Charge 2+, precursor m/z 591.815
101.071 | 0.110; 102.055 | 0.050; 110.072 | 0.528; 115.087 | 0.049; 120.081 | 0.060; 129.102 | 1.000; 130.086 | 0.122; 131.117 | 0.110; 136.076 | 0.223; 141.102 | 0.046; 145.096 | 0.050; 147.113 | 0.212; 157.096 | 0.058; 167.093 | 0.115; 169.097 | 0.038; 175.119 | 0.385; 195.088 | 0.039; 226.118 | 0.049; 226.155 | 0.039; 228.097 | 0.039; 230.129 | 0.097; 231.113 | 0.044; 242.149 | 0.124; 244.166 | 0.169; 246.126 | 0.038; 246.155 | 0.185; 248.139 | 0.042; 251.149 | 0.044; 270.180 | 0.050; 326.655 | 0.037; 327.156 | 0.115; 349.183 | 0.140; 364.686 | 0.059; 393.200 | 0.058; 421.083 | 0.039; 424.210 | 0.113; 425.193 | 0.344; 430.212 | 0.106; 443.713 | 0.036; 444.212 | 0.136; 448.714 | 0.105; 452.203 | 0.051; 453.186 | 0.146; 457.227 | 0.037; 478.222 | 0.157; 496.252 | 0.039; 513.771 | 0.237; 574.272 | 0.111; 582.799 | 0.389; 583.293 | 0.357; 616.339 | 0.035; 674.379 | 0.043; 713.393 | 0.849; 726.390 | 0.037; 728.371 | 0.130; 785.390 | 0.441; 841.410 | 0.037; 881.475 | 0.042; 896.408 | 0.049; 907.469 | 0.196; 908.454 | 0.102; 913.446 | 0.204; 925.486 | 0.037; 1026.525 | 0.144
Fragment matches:
  175.119 y1 +R
  349.183 y3 +SS
  478.222 y4 +E
  728.371 y6 +HL
  364.686 y6++
  785.390 y7 +G
  393.200 y7++
  913.446 y8 +Q
  457.227 y8++
  1026.525 y9 +L
  513.771 y9++
  157.096 b2 +GV
  270.180 b3 +L
  896.408 y8-NH3
  448.714 y8-NH3++
  496.252 b10-NH3++
  129.102 a2
  582.799 parent-H2O++
  583.293 parent-NH3++
  167.093 int. GH-CO
  195.088 int. GH
  242.149 int. LQ
  251.149 int. HL
  101.071 immonium Q
  102.055 immonium E
  110.072 immonium H
Suggested sequence: GVLQGHLESSR
Est. probability: 99%
Modifications: none; Formula: C49H83N17O17; Calculated mass: 1181.6153 Da; Intensity explained: 54%; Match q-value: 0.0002; Source protein: Platelet glycoprotein Ib alpha chain (GP1BA, P07359); Position in protein: 506-516; Organism: Homo sapiens; Precursor neutral mass: 1181.615 Da

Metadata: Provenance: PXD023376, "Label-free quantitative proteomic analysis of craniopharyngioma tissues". Biological source: Homo sapiens. Sample details: material: tumor tissue; clinical group: adamantinomatous craniopharyngioma. The protein sample was treated with trypsin for digestion. Acquisition details: instrument Q Exactive Plus, fragmentation HCD.